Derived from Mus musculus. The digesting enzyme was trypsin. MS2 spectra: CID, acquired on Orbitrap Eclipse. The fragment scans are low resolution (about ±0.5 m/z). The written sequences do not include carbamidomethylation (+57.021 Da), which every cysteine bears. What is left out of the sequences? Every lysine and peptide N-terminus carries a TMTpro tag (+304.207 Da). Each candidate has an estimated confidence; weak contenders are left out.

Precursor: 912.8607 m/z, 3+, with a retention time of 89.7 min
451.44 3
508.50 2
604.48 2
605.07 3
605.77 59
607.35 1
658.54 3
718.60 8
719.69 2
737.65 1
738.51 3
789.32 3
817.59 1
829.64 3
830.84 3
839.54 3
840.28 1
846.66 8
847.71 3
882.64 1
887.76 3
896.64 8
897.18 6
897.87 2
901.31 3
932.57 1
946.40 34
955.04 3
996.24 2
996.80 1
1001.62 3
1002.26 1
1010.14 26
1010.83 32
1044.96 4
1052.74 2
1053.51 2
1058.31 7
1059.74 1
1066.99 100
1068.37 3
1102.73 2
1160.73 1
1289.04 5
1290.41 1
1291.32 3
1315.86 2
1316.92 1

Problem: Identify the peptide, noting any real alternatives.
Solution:
1. KFFAGGVCTTNVQIPGK, probability 99%

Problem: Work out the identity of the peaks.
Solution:
y1	451.44
b7^2+	658.54
y4	718.60
y4 13C	719.69
b1	737.65
b8^2+	738.51
y5-17	829.64
b10^2+	839.54
y5	846.66
y5 13C	847.71
b11-18^2+	887.76
b11^2+	896.64
b12^2+	946.40
b13^2+	1010.14
b14^2+	1066.99
b7	1315.86
b7 13C	1316.92

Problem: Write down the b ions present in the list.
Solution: b1, b7, b8, b10, b11, b12, b13 and b14.

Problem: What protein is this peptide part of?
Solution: Retinol dehydrogenase 12 (Rdh12, Q8BYK4), residues 24 to 40.

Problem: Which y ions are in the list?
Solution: y1, y4 and y5.

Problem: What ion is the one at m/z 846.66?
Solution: m/z 846.66 is assigned as y5, that is, the last 5 residues (QIPGK), charge 1+.